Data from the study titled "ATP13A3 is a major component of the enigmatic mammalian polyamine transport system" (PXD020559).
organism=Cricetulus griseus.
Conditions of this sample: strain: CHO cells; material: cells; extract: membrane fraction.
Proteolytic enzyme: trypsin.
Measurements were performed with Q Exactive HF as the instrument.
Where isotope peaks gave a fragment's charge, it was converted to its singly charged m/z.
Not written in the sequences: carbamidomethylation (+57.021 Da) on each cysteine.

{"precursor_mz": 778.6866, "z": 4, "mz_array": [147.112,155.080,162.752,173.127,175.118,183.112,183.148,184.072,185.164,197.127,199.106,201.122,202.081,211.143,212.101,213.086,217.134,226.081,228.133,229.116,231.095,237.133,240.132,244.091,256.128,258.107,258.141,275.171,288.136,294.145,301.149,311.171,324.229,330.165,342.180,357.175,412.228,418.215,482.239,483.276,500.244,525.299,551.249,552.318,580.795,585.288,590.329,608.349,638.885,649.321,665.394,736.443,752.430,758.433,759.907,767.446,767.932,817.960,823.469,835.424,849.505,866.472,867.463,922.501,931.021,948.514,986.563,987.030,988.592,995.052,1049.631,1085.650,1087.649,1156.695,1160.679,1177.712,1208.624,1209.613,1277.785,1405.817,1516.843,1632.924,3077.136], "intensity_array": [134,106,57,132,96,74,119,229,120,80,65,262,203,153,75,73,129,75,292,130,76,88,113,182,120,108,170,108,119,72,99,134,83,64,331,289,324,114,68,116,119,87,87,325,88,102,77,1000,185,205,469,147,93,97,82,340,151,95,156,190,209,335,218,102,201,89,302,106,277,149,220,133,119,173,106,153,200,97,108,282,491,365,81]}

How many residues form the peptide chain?
It has 28 residues.

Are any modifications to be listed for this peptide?
No modification to report.

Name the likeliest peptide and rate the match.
{"ASPPFPLISNVQDLVQEVQTVLKPVHQK": "99%"}

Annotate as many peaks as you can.
- y1, 147.112
- internal IS-CO, 173.127
- internal IS-H2O, 183.112
- internal PL-CO, 183.148
- internal SN-H2O, 184.072
- internal PV, 197.127
- internal IS, 201.122
- internal SN, 202.081
- internal PL, 211.143
- a3, 228.133
- internal DL, 229.116
- internal VH, 237.133
- internal QD, 244.091
- b3, 256.128
- internal QE, 258.107
- y2-NH3, 258.141
- y2, 275.171
- internal SNV, 301.149
- internal PLI, 324.229
- internal PPF, 342.180
- internal QDL, 357.175
- y3, 412.228
- b5-H2O, 482.239
- b5, 500.244
- internal PLISN, 525.299
- internal PPFPL, 552.318
- y5, 608.349
- y11^2+, 638.885
- y6, 736.443
- y13-H2O^2+, 758.433
- y13^2+, 767.446
- b8, 823.469
- y16-NH3^2+, 922.501
- y16^2+, 931.021
- y17-NH3^2+, 986.563
- y17^2+, 995.052
- y9, 1049.631
- y10-NH3, 1160.679
- y10, 1177.712
- y12, 1405.817
- y13-NH3, 1516.843
- y14, 1632.924

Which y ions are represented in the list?
y1, y2, y3, y5, y6, y9, y10, y11, y12, y13, y14, y16 and y17.